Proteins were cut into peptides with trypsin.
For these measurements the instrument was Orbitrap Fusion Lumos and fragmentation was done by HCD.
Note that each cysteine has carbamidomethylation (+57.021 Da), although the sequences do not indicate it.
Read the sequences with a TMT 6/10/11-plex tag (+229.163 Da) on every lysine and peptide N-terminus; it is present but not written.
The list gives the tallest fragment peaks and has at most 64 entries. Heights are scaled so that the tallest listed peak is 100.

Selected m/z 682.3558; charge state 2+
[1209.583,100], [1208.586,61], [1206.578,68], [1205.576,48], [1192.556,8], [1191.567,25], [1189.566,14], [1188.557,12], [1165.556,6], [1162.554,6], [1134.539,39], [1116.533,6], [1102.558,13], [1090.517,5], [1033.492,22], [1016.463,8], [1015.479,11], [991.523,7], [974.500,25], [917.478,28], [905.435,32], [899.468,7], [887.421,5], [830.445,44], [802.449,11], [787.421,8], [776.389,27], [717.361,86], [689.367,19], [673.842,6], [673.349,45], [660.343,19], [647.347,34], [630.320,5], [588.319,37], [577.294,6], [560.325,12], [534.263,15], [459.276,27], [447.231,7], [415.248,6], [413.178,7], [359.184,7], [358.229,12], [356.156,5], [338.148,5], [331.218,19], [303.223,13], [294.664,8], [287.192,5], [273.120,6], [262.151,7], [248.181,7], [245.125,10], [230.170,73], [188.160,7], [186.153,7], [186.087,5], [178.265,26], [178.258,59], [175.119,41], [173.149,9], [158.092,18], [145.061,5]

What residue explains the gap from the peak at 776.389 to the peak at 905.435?
It works out to 129.046, which fits glutamate (E) (residue mass 129.043).

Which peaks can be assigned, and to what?
175.12  y1 +R
262.15  y2 +S
447.23  y4 +GQ
534.26  y5 +S
647.35  y6 +L
776.39  y7 +E
905.44  y8 +E
1033.49  y9 +Q
331.22  b1 +T
459.28  b2 +Q
588.32  b3 +E
717.36  b4 +E
830.45  b5 +L
917.48  b6 +S
974.50  b7 +G
1102.56  b8 +Q
158.09  y1-17
245.13  y2-17
630.32  y6-17
887.42  y8-18
1015.48  y9-18
1016.46  y9-17
899.47  b6-18
303.22  a1
560.33  a3
689.37  a4
802.45  a5
673.35  precursor-18(2+)
673.84  precursor-17(2+)
145.06  int. SG
186.09  int. GQ
273.12  int. SGQ
230.17  cleaved tag

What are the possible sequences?
TQEELSGQSR
ID confidence: 99%
Close rivals: none

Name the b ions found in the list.
b1, b2, b3, b4, b5, b6, b7 and b8.

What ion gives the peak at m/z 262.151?
m/z 262.151 is labelled y2, which refers to the last 2 residues (SR), charge 1+.